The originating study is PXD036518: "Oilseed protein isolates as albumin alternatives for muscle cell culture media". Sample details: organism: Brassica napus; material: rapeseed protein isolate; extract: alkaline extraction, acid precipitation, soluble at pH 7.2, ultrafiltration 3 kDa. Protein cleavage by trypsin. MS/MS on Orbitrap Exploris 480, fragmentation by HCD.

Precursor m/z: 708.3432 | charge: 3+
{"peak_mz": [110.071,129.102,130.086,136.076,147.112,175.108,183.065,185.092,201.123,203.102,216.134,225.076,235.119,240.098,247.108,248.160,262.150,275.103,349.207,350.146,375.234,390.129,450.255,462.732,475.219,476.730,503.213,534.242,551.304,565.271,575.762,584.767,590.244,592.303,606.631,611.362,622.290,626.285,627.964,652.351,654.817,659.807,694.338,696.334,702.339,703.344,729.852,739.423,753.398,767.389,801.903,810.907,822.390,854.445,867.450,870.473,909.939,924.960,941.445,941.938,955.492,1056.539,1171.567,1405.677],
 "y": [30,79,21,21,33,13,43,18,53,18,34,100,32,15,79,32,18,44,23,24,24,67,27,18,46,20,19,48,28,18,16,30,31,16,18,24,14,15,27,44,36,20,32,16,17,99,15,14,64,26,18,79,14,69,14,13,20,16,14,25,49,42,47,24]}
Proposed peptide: (pyro)-QYDISKPHDTTTTTTTTTK (0.99)
Modified residues: cyclisation to pyroglutamate on the N-terminus | Formula: C90H143N23O36 | Monoisotopic mass: 2122.0066 Da | Error: +0.5 ppm | Stretches of unproven order: Q1-Y2
Explained peaks: y1 at 147.112; y2 at 248.160; y3 at 349.207; y3++ at 175.108; y4 at 450.255; y5 at 551.304; y6 at 652.351; y7 at 753.398; y8 at 854.445; y9 at 955.492; y10 at 1056.539; y11 at 1171.567; y12++ at 654.817; y13 at 1405.677; y13++ at 703.344; y14++ at 767.389; y15++ at 810.907; y16++ at 867.450; y17++ at 924.960; b2 at 275.103; b3 at 390.129; b4 at 503.213; b5 at 590.244; b8++ at 476.730; b9++ at 534.242; b10++ at 584.767; y1-H2O at 129.102; y1-NH3 at 130.086; y13-H2O++ at 694.338; y15-H2O++ at 801.903; b10-H2O++ at 575.762; b11-H2O++ at 626.285; a2 at 247.108; a4 at 475.219; precursor-H2O+++ at 702.339; int(TT-H2O) at 185.092; int(IS) at 201.123; int(TT) at 203.102; int(SK) at 216.134; int(PH) at 235.119; int(PHD) at 350.146; Imm-H at 110.071; Imm-Y at 136.076